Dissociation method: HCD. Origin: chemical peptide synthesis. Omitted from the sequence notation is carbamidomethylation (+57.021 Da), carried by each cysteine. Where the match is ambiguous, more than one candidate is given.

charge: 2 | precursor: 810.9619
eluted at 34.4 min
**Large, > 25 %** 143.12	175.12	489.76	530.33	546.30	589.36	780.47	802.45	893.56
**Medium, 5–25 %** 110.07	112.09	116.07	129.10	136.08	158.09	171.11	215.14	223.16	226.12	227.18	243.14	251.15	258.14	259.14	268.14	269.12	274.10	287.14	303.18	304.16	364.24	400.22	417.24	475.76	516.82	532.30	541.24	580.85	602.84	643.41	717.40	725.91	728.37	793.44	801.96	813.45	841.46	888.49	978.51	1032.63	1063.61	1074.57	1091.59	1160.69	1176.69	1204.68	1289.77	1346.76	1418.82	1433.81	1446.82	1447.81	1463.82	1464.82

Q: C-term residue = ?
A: Arginine [R].

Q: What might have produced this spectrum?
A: GISGEQRIHLLLER (near certain, 99%)

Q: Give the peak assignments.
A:
* 175.12 = y1
* 143.12 = a2
* 780.47 = y6
* 589.36 = y9 2+
* 489.76 = b9 2+
* 802.45 = p-NH3 2+
* 546.30 = b10 2+
* 893.56 = y7
* 530.33 = y4
* 728.37 = b7
* 978.51 = b9
* 171.11 = b2
* 1418.82 = a13
* 1446.82 = b13
* 110.07 = H immonium
* 643.41 = y5
* 602.84 = b11 2+
* 417.24 = y3
* 801.96 = p-H2O 2+
* 287.14 = y2-NH3
* 1160.69 = y9-NH3
* 304.16 = y2
* 841.46 = b8
* 1091.59 = b10
* 813.45 = a8
* 112.09 = R-NH3 immonium
* 400.22 = y3-NH3
* 717.40 = y12-NH3 2+
* 243.14 = int. LE
* 1032.63 = y8-NH3
* 158.09 = y1-NH3
* 258.14 = b3
* 580.85 = y9-NH3 2+
* 1204.68 = b11
* 274.10 = int. SGE
* 364.24 = int. IHL
* 1346.76 = y11-NH3
* 1176.69 = a11
* 725.91 = y12 2+
* 251.15 = int. IH
* 1074.57 = b10-NH3
* 223.16 = int. IH-CO
* 215.14 = int. LE-CO
* 227.18 = int. LL
* 516.82 = y8-NH3 2+